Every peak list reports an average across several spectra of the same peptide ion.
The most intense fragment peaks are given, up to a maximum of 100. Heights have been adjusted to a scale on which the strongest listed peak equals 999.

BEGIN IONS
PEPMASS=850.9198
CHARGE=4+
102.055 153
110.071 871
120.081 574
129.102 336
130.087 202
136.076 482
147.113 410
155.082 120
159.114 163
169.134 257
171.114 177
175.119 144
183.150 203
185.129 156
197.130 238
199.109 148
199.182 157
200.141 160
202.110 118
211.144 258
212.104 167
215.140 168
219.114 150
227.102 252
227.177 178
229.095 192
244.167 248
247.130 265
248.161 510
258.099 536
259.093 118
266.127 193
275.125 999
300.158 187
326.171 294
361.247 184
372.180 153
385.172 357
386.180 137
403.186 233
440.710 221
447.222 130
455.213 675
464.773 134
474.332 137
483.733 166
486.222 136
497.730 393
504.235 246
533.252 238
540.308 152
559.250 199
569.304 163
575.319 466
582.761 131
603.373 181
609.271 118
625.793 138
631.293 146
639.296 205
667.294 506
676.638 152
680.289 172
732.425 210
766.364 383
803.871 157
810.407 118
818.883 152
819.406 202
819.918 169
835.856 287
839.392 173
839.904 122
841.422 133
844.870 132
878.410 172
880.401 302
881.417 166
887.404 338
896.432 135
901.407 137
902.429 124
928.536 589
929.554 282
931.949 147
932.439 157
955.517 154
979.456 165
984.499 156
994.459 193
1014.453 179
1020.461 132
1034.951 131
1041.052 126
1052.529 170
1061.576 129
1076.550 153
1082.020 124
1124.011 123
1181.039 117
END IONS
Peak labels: 147.113 [y1 +K]; 248.161 [y2 +T]; 361.247 [y3 +I]; 474.332 [y4 +L]; 603.373 [y5 +E]; 732.425 [y6 +E]; 928.536 [y8 +PV]; 464.773 [y8 2+]; 819.406 [y14 2+]; 275.125 [b2 +HH]; 403.186 [b3 +Q]; 504.235 [b4 +T]; 667.294 [b5 +Y]; 766.364 [b6 +V]; 880.401 [b7 +N]; 440.710 [b7 2+]; 994.459 [b8 +N]; 497.730 [b8 2+]; 533.252 [b9 2+ +A]; 625.793 [b11 2+ +NA]; 1014.453 [b18 2+]; 676.638 [b18 3+]; 129.102 [y1-H2O]; 130.087 [y1-NH3]; 810.407 [y14-H2O 2+]; 385.172 [b3-H2O]; 486.222 [b4-H2O]; 247.130 [a2]; 639.296 [a5]; 169.134 [PV-CO internal]; 183.150 [LP-CO internal]; 185.129 [AL internal]; 197.130 [PV internal]; 199.182 [LI-CO internal]; 211.144 [LP internal]; 215.140 [IT internal]; 219.114 [FA internal]; 227.177 [LI internal]; 229.095 [NN internal]; 259.093 [EE internal]; 266.127 [HQ internal]; 326.171 [PVE internal]; 372.180 [EEL internal]; 455.213 [PVEE internal]; 102.055 [imm(E)]; 110.071 [imm(H)]; 120.081 [imm(F)]; 136.076 [imm(Y)]; 386.180 [b3-H2O 13C]; 819.918 [y14 2+ 13C]; 881.417 [b7 13C]; 929.554 [y8 13C]
Ranking:
1. HHQTYVNNANAALESLPEFANLPVEELITK with a potassium ion in place of a proton (+37.956 Da); the site is not settled: 99%
From protein: Superoxide dismutase [Mn] (sodA, P00448) | Location: 31-60

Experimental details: The sample was obtained from Escherichia coli. Ions fragmented via HCD.